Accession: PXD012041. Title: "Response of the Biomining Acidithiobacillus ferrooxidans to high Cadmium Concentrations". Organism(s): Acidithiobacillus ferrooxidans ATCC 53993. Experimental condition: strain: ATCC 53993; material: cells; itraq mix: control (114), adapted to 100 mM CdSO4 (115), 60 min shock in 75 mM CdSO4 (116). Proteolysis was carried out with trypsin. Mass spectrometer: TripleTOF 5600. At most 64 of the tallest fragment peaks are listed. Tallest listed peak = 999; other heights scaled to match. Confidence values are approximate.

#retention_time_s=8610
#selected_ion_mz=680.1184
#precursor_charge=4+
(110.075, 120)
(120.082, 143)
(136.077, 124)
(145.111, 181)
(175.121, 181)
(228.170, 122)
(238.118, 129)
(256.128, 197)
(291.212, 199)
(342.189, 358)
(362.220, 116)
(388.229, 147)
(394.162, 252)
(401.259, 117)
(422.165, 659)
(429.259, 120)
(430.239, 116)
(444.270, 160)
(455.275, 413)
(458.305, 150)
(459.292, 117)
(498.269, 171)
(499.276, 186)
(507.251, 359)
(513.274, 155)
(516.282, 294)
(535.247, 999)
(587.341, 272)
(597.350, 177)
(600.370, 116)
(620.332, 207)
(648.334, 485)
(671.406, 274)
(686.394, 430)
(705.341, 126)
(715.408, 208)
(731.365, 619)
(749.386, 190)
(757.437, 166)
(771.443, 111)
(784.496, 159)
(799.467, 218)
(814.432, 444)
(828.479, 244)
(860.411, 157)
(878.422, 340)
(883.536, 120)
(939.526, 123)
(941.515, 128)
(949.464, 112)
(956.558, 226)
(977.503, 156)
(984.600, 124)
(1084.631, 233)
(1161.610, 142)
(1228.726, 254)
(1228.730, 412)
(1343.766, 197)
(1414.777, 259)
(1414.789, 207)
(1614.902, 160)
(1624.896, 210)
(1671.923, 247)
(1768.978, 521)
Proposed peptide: (+144.10)-AGC(+45.99)LLTEAPGTVADK(+144.10)QLQELGIR
Probability: 0.99
Modified residues: an iTRAQ 4-plex tag on the N-terminus, methylthio (MMTS) blocking on C3 and an iTRAQ 4-plex tag on K15
Chemical formula: C111[13C]6H201N31[15N]2O36S2
Monoisotopic mass: 2716.4495 Da
Precursor error: -1.9 ppm
Intensity explained: 58%
Bond coverage: 18 of 22
Protein: Aspartate--tRNA(Asp/Asn) ligase (aspS, B5EJL3)
Position in protein: 562-584
Neutral mass: 2716.444 Da
Residues the ladder does not order: A1-C3, L20-I22
Annotation:
ion	m/z
y(1)	175.121
y(4)	458.305
y(5)	587.341
y(6)	715.408
y(7)	828.479
y(8)	956.558
y(9)	1228.730
y(10)	1343.766
y(11)	1414.789
y(12)²⁺	757.437
y(13)	1614.902
y(14)	1671.923
y(15)	1768.978
b(3)	422.165
b(4)	535.247
b(5)	648.334
b(6)	749.386
b(7)	878.422
b(8)	949.464
y(8)-NH3	939.526
y(13)-NH3²⁺	799.467
b(6)-H2O	731.365
b(7)-H2O	860.411
a(3)	394.162
a(4)	507.251
a(5)	620.332
int(PGT-H2O)	238.118
int(PGT)	256.128
int(DK(+144.10))	388.229
int(K(+144.10)Q)	401.259
int(DK(+144.10)Q)	516.282